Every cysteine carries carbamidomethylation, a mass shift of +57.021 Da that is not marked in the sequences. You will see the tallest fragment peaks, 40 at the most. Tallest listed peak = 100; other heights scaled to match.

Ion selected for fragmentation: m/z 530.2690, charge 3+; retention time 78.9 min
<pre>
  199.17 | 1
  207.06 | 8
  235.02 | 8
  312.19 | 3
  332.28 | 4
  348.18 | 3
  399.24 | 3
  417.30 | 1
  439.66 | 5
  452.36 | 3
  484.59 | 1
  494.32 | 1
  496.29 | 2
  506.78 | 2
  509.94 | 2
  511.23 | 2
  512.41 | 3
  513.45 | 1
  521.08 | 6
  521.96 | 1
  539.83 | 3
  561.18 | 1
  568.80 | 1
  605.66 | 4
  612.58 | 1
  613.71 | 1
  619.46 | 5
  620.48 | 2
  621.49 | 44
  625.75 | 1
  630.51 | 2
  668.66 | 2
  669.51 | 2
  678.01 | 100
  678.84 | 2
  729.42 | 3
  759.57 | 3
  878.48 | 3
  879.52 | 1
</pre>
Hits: {"AYLYSLPYHYYK[Label:13C(6)15N(2)]": 0.99}
PTMs: a heavy SILAC label on K12 | Backbone bonds with an ion: 5 of 11 | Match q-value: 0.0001 | Protein match: Acetate kinase (ackA, A6QHP5) | Residues: 158-169 | Organism: Staphylococcus aureus | Neutral mass: 1587.785 Da
Explained peaks: 207.06 [a(2)] | 235.02 [b(2)] | 348.18 [b(3)] | 439.66 [y(6)++] | 452.36 [y(10)+++] | 506.78 [y(11)+++] | 539.83 [y(8)++] | 621.49 [y(9)++] | 678.01 [y(10)++] | 759.57 [y(11)++] | 878.48 [y(6)] | 879.52 [y(6) M+1]

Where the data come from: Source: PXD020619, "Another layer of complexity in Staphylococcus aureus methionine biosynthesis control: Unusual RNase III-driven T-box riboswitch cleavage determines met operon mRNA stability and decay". The biological material was derived from Staphylococcus aureus subsp. aureus str. Newman. The sample was digested using trypsin. Fragmentation mode: CID. Expect fragment mass errors of up to 0.5 m/z.